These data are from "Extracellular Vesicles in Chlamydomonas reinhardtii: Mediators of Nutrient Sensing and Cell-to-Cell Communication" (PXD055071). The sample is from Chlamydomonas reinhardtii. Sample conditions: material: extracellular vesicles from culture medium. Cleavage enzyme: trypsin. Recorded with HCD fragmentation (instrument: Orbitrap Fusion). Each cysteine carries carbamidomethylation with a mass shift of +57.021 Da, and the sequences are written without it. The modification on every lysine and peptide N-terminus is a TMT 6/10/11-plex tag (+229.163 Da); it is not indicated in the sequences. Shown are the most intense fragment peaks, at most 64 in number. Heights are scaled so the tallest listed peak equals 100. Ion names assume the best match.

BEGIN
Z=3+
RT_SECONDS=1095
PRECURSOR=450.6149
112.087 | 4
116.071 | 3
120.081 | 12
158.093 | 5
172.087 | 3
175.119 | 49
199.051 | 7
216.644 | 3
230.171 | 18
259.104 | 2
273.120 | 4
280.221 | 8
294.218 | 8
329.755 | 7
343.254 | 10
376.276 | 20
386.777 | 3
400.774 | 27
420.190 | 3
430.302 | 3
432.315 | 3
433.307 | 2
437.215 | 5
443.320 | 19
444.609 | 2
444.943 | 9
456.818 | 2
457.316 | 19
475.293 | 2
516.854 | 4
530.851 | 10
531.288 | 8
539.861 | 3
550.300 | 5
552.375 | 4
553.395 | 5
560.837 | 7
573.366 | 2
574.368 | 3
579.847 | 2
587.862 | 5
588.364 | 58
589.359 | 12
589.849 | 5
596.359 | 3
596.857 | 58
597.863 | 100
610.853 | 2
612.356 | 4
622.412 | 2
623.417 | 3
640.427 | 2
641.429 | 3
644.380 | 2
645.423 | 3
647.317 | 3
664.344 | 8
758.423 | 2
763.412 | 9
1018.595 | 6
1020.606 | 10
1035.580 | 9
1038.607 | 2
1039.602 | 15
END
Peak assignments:
- R-NH3 immonium, 112.087
- F immonium, 120.081
- y1-NH3, 158.093
- y1, 175.119
- intact tag, 230.171
- y2-NH3, 273.120
- b1++, 294.218
- b3++, 400.774
- y3-NH3, 420.190
- y3, 437.215
- parent-H2O+++, 444.609
- parent-NH3+++, 444.943
- b4++, 457.316
- b5++, 530.851
- y4, 550.300
- b6-NH3++, 579.847
- b6++, 588.364
- y5-NH3, 647.317
- y5, 664.344
- y6, 763.412
Possible peptides: {"KVNIFDR": "99%"}
Modified residues: only the fixed ones | Formula: C56[13C]8H106N14[15N]2O15 | Intensity explained: 40% | Bond coverage: 6 of 6 | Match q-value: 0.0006 | Protein match: Intraflagellar transport protein 144 (IFT144, A9XPA7) | Organism: Chlamydomonas reinhardtii | Precursor neutral mass: 1348.823 Da